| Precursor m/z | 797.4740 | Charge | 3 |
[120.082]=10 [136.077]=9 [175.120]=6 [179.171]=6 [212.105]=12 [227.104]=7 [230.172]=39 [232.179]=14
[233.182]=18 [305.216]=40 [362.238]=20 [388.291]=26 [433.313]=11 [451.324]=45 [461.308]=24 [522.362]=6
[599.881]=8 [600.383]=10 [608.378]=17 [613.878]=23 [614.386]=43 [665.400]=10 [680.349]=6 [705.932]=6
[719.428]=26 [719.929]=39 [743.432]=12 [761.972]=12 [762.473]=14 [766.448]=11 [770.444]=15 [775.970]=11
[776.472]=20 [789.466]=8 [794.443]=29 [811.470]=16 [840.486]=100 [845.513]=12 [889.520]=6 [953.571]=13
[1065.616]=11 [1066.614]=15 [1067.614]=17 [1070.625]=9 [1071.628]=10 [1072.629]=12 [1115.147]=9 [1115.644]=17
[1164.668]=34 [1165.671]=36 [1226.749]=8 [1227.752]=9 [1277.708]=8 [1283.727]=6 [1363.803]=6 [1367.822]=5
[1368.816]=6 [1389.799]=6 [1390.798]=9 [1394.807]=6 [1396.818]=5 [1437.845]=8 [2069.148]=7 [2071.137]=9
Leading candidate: [TMTpro]-GVFGEK[TMTpro]PNLPEYK[TMTpro]
How sure: high, 99%
Modifications: a TMTpro tag on the N-terminus, a TMTpro tag on K6 and a TMTpro tag on K13 | Elemental formula: C93[13C]21H179N19[15N]6O29 | Calculated monoisotopic mass: 2389.3827 Da | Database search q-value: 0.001 | Order not fixed by the main ion series: none
Peak identities: 120.082 is immonium F, 136.077 is immonium Y, 212.105 is internal-PN, 227.104 is internal-PE, 305.216 is whole tag, 362.238 is b1+, 433.313 is a2+, 451.324 is y1+, 461.308 is b2+, 608.378 is b3+, 613.878 is b6++, 614.386 is y2+, 665.400 is b4+, 719.428 is b8++, 719.929 is b8++ iso1, 743.432 is y3+, 766.448 is a5+, 775.970 is b9++, 776.472 is b9++ iso1, 794.443 is b5+, 840.486 is y4+, 953.571 is y5+, 1067.614 is y6+, 1164.668 is y7+, 1165.671 is y7+ iso1, 1226.749 is b6+, 1227.752 is b6+ iso1, 1437.845 is b8+

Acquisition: Source organism: Mus musculus. Experimental condition: run type: fraction series; material: neocortex; fraction: basic pH fraction 20. enzyme=trypsin. Instrument used: Orbitrap Exploris 480. Fragmentation used: HCD.